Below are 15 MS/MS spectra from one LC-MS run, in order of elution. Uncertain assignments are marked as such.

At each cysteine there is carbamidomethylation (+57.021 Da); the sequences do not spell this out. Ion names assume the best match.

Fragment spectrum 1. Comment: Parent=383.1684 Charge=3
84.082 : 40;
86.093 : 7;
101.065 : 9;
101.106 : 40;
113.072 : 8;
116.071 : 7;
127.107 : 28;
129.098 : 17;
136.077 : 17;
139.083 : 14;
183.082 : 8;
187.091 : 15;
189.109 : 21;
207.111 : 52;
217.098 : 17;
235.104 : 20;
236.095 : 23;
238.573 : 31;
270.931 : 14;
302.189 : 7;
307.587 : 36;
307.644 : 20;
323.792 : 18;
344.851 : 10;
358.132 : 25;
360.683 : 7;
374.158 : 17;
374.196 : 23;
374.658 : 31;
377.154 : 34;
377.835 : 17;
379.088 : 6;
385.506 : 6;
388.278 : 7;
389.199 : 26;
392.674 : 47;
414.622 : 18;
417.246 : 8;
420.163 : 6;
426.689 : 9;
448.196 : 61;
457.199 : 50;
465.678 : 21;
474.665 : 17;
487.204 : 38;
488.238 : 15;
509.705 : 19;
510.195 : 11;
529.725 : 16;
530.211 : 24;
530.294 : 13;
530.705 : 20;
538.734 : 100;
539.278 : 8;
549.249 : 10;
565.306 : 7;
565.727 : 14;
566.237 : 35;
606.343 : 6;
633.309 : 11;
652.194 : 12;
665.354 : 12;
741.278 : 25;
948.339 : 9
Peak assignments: -
Interpretation: none found

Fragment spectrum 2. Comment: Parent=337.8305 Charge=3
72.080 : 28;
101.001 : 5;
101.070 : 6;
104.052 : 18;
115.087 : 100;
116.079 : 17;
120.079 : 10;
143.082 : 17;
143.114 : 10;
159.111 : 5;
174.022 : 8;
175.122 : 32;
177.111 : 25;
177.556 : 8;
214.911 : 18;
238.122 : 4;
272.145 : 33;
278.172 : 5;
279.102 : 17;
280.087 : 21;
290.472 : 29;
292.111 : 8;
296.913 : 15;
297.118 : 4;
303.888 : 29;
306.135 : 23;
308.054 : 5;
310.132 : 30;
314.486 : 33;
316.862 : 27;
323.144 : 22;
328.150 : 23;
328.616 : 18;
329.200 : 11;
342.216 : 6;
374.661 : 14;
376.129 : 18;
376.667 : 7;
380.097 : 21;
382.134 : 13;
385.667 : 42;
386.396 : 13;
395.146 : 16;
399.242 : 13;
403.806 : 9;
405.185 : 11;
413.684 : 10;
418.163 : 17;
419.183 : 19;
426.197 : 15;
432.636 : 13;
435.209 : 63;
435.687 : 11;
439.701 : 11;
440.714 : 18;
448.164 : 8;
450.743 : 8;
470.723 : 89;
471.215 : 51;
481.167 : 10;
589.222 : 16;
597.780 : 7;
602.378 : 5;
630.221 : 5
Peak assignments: 175.122 y1 +R; 385.667 y6^2; 435.209 y7^2 +V; 290.472 y7^3; 470.723 y8^2 +A; 143.082 b2 +AA; 399.242 y3-H2O; 376.667 y6-H2O^2; 426.197 y7-H2O^2; 115.087 a2; 72.080 immonium V
Interpretation: AAVDTVLER and a calcium ion in place of two protons (+37.947 Da), position not fixed by the fragments
P(correct): 0.80

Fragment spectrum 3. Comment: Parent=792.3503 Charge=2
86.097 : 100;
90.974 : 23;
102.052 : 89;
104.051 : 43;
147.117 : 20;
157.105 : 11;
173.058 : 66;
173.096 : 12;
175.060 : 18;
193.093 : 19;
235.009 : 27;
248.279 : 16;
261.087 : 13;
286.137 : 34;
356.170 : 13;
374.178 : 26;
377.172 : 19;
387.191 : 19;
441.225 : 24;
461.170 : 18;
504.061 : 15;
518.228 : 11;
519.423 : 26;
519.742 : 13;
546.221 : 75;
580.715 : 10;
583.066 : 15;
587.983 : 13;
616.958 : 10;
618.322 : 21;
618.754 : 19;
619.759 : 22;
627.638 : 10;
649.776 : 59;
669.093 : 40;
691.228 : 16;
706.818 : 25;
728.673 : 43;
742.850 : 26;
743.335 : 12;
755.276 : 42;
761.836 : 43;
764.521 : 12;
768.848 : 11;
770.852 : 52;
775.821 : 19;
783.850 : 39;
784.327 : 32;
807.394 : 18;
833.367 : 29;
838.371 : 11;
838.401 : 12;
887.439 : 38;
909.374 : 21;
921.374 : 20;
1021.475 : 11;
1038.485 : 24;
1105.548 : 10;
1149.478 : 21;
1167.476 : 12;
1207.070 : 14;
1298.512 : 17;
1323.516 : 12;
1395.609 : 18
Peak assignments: -
Interpretation: unassigned

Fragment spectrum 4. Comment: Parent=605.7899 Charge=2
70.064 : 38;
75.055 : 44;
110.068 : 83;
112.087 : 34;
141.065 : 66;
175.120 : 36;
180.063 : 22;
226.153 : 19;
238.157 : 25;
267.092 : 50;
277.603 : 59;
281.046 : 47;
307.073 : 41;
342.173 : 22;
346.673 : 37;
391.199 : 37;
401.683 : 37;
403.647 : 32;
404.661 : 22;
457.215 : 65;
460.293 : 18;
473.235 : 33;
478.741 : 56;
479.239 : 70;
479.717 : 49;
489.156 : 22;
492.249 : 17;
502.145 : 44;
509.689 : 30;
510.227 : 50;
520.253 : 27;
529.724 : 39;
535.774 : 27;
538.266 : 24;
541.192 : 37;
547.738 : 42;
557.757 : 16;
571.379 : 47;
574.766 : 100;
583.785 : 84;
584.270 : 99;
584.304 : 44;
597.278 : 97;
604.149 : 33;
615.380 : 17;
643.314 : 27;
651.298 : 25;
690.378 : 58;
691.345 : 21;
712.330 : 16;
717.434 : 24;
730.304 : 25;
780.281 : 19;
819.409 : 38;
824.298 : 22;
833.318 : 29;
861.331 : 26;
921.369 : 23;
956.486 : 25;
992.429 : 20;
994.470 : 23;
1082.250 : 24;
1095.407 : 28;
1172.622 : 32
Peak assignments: 175.120 y1 +R; 615.380 y5; 342.173 b4; 824.298 b8; 547.738 y10-NH3^2; 597.278 prec-NH3^2; 112.087 immonium R-NH3
Interpretation: VNAGDTVEVLR + a calcium ion in place of two protons (+37.947 Da) (site open)
P(correct): 0.30

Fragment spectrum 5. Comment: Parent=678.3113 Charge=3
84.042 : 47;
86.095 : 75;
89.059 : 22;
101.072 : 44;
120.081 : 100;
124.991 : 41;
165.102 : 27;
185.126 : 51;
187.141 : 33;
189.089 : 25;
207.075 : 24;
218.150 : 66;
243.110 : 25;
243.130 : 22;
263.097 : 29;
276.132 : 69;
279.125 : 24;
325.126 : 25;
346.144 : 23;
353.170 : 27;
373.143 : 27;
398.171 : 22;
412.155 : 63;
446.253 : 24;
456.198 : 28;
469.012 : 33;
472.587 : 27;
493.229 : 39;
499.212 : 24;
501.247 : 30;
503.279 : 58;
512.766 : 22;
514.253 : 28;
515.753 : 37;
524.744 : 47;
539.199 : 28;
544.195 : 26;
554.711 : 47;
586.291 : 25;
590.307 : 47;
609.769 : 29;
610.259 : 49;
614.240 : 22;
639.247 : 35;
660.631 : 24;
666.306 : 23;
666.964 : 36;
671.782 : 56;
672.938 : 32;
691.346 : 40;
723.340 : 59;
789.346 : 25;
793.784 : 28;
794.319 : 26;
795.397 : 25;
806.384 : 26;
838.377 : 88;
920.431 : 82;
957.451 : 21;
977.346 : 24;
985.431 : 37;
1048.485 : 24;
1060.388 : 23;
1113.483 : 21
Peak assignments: 218.150 y2 +AK; 446.253 y4 +EV; 503.279 y5 +G; 590.307 y6 +S; 691.346 y7 +T; 806.384 y8 +D; 920.431 y9 +N; 1048.485 y10 +Q; 524.744 y10^2; 325.126 b3 +(+43.01)-GSH; 412.155 b4 +S; 610.259 b6 +PT; 723.340 b7 +L; 838.377 b8 +D; 985.431 b9 +F; 493.229 b9^2; 1113.483 b10 +Q; 671.782 b12^2 +ND; 794.319 b15^2 +TSG; 789.346 y8-NH3; 515.753 y10-H2O^2; 353.170 b7-H2O^2; 276.132 FQ internal; 86.095 immonium L/I; 101.072 immonium Q; 120.081 immonium F
Interpretation: (+43.01)-GSHSPTLDFQNDTSGEVAK
P(correct): 0.70

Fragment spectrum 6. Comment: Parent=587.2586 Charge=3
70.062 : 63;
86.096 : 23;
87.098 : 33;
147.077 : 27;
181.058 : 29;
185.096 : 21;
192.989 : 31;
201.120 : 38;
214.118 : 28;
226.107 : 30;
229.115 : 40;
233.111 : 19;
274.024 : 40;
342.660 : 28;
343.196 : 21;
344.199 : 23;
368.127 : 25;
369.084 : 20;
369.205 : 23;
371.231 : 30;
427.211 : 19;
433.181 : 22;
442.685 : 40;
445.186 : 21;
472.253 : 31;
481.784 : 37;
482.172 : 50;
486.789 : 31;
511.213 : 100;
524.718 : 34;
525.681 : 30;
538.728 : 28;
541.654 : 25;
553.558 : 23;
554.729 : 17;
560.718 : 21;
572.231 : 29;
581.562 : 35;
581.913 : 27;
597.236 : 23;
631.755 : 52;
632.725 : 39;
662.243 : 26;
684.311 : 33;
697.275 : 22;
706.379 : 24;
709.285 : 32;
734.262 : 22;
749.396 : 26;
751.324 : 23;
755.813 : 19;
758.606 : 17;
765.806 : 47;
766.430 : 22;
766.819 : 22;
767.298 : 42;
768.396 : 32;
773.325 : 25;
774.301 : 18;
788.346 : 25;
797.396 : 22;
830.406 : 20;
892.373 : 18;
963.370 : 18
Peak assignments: 684.311 y5; 342.660 y5^2; 797.396 y6 +I; 597.236 y9^2 +NE(+37.95)D; 229.115 b2 +LD; 963.370 b8; 709.285 y11-NH3^2; 755.813 b12-H2O^2; 201.120 a2; 70.062 immonium P; 86.096 immonium L/I
Interpretation: LDPQINEDIWEHGR with a calcium ion in place of two protons (+37.947 Da) (unlocalised)
P(correct): 0.25

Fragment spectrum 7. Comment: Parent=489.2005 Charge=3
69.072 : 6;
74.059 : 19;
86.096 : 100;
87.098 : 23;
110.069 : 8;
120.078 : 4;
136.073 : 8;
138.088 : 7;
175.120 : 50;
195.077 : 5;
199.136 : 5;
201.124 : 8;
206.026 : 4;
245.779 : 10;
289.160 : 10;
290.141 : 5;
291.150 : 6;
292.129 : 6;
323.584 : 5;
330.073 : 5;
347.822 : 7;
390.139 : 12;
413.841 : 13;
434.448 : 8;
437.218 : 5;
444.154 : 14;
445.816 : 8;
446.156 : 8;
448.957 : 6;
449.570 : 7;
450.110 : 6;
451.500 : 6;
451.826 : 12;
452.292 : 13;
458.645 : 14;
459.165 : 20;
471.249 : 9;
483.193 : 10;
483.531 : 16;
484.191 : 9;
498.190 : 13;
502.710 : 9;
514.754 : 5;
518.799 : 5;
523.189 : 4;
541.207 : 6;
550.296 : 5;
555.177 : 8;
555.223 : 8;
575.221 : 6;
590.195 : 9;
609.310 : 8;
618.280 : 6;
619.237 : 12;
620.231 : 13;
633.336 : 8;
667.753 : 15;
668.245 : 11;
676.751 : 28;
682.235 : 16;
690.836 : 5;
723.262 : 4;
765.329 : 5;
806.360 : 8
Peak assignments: 175.120 y1 +R; 290.141 y2 +D; 437.218 y3 +F; 550.296 y4 +I; 555.223 y8^2; 619.237 y9^2 +Q; 676.751 y10^2 +D; 667.753 y10-H2O^2; 668.245 y10-NH3^2; 201.124 a2; 483.193 prec-H2O^3; 483.531 prec-NH3^3; 86.096 immonium L/I; 136.073 immonium Y
Interpretation: IDQDYQDIFDR + a calcium ion in place of two protons (+37.947 Da) (site open)
P(correct): 0.90

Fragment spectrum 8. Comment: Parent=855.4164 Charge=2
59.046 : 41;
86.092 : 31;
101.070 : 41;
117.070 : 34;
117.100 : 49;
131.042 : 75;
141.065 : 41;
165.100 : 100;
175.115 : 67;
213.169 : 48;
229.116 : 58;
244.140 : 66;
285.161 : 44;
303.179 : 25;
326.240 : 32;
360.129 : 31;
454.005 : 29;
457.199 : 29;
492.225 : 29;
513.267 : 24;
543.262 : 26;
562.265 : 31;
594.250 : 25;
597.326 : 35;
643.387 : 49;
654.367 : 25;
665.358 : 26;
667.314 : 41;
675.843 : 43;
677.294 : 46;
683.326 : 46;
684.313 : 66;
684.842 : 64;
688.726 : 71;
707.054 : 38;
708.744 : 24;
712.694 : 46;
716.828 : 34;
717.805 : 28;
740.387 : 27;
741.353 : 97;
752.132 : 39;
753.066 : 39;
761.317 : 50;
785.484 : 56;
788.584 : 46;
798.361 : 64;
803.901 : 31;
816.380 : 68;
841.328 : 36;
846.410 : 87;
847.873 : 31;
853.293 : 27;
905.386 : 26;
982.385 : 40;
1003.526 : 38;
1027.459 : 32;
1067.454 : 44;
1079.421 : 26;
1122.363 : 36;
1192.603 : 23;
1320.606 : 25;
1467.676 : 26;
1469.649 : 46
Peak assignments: -
Interpretation: no peptide assigned

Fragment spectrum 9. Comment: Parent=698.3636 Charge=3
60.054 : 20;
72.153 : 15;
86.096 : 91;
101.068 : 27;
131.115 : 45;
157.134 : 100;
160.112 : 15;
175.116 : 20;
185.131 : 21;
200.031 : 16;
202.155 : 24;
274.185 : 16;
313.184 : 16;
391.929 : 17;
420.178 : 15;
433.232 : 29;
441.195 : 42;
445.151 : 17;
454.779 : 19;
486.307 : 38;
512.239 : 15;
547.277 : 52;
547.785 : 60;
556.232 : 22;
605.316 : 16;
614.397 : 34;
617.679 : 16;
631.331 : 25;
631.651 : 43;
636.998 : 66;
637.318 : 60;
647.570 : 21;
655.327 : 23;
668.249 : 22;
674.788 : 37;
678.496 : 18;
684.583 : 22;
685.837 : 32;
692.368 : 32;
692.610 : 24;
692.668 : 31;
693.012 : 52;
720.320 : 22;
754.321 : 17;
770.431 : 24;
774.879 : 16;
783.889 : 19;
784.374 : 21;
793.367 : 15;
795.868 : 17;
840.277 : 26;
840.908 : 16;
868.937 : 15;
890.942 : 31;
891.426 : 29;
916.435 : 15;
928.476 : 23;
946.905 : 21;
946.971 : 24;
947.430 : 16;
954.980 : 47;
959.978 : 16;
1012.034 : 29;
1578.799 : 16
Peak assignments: 175.116 y1 +R; 274.185 y2 +V; 614.397 y5 +LIN; 783.889 y13^2; 890.942 y15^2 +TL; 954.980 y16^2 +Q; 185.131 b2 +AI; 313.184 b3 +Q; 770.431 b7; 959.978 b17^2; 774.879 y13-H2O^2; 157.134 a2; 692.368 prec-H2O^3; 86.096 immonium L/I; 101.068 immonium Q
Interpretation: AIQTLKDDDIDTQLINVR with a sodium ion in place of a proton (+21.982 Da); the site is not settled
P(correct): 0.40

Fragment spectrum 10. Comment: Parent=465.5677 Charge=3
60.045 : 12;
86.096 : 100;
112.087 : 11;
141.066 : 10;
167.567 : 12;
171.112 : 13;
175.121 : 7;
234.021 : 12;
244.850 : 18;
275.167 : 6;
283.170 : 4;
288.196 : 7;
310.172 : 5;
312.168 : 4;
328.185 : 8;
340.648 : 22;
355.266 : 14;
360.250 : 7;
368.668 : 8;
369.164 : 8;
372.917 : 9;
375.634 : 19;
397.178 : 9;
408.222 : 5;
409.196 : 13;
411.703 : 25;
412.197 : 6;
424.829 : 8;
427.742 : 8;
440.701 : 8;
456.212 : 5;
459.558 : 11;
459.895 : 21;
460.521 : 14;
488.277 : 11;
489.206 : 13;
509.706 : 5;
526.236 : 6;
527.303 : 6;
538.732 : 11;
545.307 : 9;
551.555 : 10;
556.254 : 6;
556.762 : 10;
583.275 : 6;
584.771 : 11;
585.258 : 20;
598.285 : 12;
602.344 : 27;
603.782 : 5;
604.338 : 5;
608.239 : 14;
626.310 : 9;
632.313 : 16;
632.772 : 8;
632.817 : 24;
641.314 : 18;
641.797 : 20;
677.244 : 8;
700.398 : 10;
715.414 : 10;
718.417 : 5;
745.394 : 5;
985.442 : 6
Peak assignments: 175.121 y1 +R; 488.277 y4 +EAL; 545.307 y5 +G; 715.414 y7 +GL; 556.254 y11^2; 641.314 y13^2 +GL; 171.112 b2 +LG; 527.303 y5-H2O; 603.782 y12-H2O^2; 632.313 y13-H2O^2; 459.558 prec-H2O^3; 459.895 prec-NH3^3; 60.045 immonium S; 86.096 immonium L/I; 112.087 immonium R-NH3; 632.817 y13-H2O^2 13C
Interpretation: LGLVSGDGLGEALR plus a calcium ion in place of two protons (+37.947 Da), site not determined
P(correct): 0.90

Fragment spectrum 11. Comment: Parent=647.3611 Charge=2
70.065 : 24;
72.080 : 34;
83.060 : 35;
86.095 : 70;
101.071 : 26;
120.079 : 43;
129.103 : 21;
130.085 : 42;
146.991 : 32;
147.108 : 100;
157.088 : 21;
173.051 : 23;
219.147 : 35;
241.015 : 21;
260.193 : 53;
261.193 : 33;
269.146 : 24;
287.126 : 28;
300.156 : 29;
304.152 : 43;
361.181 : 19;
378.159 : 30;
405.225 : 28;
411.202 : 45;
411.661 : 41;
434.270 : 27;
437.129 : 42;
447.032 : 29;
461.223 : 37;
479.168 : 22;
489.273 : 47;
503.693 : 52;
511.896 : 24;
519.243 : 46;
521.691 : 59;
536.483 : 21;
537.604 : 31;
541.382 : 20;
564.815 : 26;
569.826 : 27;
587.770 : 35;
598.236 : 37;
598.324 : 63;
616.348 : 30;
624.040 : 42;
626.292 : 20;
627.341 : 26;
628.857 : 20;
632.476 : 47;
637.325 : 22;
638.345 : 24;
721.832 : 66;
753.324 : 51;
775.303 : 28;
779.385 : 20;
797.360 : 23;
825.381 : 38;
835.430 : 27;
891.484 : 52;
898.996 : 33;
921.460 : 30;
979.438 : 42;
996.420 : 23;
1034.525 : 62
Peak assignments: -
Interpretation: unknown

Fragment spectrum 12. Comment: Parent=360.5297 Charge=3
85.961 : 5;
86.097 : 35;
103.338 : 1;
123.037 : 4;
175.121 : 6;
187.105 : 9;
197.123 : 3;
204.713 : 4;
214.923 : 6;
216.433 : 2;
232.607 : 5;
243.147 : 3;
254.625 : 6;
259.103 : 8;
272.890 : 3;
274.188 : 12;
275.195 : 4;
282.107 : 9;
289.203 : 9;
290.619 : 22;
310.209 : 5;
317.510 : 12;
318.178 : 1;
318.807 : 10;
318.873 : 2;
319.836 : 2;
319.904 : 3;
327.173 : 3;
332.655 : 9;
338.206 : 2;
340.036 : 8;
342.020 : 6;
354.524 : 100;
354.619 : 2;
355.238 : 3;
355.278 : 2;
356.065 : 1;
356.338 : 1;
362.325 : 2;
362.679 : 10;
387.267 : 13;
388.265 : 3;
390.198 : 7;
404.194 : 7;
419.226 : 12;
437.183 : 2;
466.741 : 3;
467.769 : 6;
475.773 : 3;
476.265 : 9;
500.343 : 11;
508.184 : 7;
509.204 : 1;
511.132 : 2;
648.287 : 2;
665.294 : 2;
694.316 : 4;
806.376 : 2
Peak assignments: 175.121 y1 +R; 274.188 y2 +V; 387.267 y3 +I; 327.173 y5^2 +D(+37.95)L; 419.226 y7^2 +LA; 475.773 y8^2 +L; 338.206 b3-H2O; 354.524 prec-H2O^3; 86.097 immonium L/I
Interpretation: ELLADLIVR with a calcium ion in place of two protons (+37.947 Da); the site is not settled
P(correct): 0.50

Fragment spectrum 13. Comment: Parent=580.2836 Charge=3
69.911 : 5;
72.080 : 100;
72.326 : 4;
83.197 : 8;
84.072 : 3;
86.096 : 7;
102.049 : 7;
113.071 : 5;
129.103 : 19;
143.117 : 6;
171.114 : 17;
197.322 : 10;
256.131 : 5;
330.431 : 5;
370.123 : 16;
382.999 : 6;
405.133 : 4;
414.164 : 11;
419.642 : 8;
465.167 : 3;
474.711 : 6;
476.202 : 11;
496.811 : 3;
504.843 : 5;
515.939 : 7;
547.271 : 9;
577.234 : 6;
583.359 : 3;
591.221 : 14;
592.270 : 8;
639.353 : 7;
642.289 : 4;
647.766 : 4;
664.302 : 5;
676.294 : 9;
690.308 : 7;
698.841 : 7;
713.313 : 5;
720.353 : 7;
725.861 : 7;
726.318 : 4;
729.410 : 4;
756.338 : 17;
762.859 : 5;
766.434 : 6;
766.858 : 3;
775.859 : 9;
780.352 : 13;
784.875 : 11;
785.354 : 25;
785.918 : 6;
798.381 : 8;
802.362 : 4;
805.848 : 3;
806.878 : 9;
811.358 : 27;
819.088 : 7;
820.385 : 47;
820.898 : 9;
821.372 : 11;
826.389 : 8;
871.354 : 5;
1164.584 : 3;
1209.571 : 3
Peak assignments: -
Interpretation: unassigned

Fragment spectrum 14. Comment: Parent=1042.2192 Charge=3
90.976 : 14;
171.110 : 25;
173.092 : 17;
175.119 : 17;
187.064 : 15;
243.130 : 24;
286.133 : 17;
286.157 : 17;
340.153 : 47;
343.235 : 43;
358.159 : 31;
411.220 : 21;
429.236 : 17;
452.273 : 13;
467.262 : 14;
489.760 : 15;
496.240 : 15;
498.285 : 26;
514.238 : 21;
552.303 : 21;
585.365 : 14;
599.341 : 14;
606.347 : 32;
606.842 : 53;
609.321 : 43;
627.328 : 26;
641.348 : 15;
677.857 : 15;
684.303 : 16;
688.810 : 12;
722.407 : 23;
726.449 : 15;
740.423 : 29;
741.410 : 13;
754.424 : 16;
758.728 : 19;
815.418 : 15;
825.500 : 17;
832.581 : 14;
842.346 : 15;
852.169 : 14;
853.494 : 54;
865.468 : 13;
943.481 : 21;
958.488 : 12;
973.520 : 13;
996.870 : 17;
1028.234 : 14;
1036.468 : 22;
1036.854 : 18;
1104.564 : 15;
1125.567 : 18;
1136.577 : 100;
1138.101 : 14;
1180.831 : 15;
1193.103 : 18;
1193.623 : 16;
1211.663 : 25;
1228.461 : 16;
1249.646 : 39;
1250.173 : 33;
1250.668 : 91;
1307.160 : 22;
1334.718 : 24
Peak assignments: 343.235 y3 +PVK; 726.449 y7; 1211.663 y11; 606.347 y11^2; 1136.577 y22^2; 1193.103 y23^2 +L; 1249.646 y24^2 +L; 1334.718 y26^2 +GI; 243.130 b2 +EL; 358.159 b3 +D; 514.238 b5 +VG; 627.328 b6 +I; 740.423 b7 +L; 853.494 b8 +L; 340.153 b3-H2O; 496.240 b5-H2O; 609.321 b6-H2O; 722.407 b7-H2O; 599.341 a6; 825.500 a8
Interpretation: ELDVGILLPETGDLAAVGQPM(+15.99)IQAAQIPVK, carrying a sodium ion in place of a proton (+21.982 Da) at an undetermined site
P(correct): 0.40

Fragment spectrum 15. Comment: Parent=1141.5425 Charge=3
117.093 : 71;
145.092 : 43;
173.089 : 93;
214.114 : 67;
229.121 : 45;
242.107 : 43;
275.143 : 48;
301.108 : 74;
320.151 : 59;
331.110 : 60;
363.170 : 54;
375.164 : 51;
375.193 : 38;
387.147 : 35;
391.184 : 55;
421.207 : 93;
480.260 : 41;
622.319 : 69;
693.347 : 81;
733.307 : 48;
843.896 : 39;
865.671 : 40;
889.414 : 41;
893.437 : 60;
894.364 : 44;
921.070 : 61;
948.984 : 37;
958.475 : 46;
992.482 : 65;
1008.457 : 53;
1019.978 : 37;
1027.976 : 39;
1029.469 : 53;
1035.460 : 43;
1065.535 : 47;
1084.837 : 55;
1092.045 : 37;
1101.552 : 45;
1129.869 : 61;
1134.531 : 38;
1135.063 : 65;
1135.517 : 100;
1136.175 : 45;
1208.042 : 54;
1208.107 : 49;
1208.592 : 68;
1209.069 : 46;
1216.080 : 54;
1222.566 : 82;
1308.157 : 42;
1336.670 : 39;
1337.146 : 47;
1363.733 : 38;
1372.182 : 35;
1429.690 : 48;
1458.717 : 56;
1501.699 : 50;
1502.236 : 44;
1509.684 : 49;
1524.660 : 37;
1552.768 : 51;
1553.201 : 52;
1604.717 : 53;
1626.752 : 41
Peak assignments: -
Interpretation: not identified

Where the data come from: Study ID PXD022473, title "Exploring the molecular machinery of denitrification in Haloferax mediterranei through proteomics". Derived from Haloferax mediterranei ATCC 33500. Recorded for this sample: strain: R-4 (ATCC 33500); material: membrane fraction (detergent micelles); genotype: wild type; treatment: anaerobic with 50 mM nitrate (denitrifying); time: 6 days anaerobic incubation; medium: 20% salt water with 0.5% yeast extract; extract: Triton X-100 solubilised membrane proteins; method: reversed-phase peptide LC, positive ESI QTOF, Auto MS/MS. Digestion of the proteins employed trypsin. Dissociation method: CID.